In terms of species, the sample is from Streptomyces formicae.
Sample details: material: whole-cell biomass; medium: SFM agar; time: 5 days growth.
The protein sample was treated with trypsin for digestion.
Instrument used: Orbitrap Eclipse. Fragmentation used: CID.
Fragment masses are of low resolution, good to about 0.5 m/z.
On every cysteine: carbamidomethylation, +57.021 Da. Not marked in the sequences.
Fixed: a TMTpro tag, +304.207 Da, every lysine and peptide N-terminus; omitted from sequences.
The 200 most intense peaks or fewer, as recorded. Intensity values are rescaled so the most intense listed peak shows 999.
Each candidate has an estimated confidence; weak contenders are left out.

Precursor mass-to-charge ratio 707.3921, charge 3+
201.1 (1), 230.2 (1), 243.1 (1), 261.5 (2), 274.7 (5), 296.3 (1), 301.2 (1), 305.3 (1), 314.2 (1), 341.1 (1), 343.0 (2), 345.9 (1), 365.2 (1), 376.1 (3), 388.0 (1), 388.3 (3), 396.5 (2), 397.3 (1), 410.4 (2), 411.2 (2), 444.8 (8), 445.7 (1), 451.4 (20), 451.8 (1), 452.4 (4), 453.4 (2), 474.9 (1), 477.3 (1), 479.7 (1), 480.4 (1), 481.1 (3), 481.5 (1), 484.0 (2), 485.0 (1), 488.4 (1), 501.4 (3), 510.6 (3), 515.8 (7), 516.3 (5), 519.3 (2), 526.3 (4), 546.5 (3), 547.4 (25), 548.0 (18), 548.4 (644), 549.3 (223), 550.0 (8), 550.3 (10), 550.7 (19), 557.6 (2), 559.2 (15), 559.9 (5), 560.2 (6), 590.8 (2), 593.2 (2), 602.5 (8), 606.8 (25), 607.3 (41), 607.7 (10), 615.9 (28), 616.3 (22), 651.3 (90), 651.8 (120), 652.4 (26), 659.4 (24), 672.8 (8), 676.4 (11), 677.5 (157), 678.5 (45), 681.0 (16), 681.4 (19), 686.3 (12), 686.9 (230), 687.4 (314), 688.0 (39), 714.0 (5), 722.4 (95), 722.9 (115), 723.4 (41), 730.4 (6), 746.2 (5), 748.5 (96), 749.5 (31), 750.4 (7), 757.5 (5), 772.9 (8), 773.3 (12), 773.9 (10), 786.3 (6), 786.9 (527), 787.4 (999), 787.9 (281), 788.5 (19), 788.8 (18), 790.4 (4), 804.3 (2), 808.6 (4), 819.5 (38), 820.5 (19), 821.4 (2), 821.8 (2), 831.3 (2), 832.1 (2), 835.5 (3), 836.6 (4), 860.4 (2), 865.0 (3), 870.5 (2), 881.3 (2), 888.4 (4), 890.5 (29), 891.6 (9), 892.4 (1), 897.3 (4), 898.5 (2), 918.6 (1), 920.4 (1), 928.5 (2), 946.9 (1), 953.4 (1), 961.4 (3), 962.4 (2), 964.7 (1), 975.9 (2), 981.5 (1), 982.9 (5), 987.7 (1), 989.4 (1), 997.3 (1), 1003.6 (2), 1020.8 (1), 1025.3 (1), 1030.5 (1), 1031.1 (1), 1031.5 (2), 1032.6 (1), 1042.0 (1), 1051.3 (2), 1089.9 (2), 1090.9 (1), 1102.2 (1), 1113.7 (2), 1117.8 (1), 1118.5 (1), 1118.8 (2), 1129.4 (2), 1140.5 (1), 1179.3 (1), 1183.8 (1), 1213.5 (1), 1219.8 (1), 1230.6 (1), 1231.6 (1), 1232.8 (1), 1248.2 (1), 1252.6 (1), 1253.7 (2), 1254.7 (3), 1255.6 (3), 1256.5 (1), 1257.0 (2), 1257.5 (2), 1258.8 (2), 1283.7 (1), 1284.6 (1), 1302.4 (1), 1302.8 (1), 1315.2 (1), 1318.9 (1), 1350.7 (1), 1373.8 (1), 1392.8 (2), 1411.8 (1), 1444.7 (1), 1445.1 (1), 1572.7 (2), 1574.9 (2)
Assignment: AHYPDAASLAAAEPK, 0.99
Modifications: only the fixed ones; Precursor error: -0.7 ppm; Bond coverage: 6 of 14; Taxon: Streptomyces formicae; Observed mass: 2119.154 Da
Labelled peaks:
y1: 451.4
y2: 548.4
y2 iso1: 549.3
b9-H2O++: 606.8
b9++: 615.9
b10++: 651.8
y3-H2O: 659.4
y3: 677.5
y3 iso1: 678.5
b11++: 686.9
b12++: 722.4
y4: 748.5
y4 iso1: 749.5
b13++: 786.9
y5: 819.5
y5 iso1: 820.5
y6: 890.5
y6 iso1: 891.6